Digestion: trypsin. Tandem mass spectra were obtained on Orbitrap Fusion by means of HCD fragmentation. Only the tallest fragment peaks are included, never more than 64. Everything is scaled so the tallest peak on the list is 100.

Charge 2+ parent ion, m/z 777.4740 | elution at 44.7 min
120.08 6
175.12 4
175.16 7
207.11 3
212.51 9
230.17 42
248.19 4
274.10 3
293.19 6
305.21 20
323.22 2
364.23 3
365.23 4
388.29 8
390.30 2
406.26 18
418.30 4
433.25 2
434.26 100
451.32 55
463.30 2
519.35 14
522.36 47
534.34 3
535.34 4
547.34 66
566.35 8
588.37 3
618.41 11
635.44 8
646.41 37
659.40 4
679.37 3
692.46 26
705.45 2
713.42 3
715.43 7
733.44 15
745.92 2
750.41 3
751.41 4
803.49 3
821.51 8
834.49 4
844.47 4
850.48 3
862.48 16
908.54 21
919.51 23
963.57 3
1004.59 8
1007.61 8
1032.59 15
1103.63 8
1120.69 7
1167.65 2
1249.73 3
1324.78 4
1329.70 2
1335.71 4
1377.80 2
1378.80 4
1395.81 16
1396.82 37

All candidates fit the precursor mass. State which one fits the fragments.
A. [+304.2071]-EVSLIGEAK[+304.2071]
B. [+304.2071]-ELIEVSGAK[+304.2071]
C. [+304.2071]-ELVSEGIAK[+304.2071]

Candidate C, [+304.2071]-ELVSEGIAK[+304.2071]. Ion matches (b and y): 8 for A, 8 for B and 16 for C.

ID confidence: 99%
Ion assignments: 451.32 = y1 | 522.36 = y2 | 635.44 = y3 | 692.46 = y4 | 821.51 = y5 | 908.54 = y6 | 1007.61 = y7 | 1120.69 = y8 | 434.26 = b1 | 547.34 = b2 | 646.41 = b3 | 733.44 = b4 | 862.48 = b5 | 919.51 = b6 | 1032.59 = b7 | 1103.63 = b8 | 803.49 = y5-H2O | 715.43 = b4-H2O | 844.47 = b5-H2O | 406.26 = a1 | 519.35 = a2 | 618.41 = a3 | 705.45 = a4 | 834.49 = a5 | 1004.59 = a7 | 274.10 = SEG internal | 305.21 = whole tag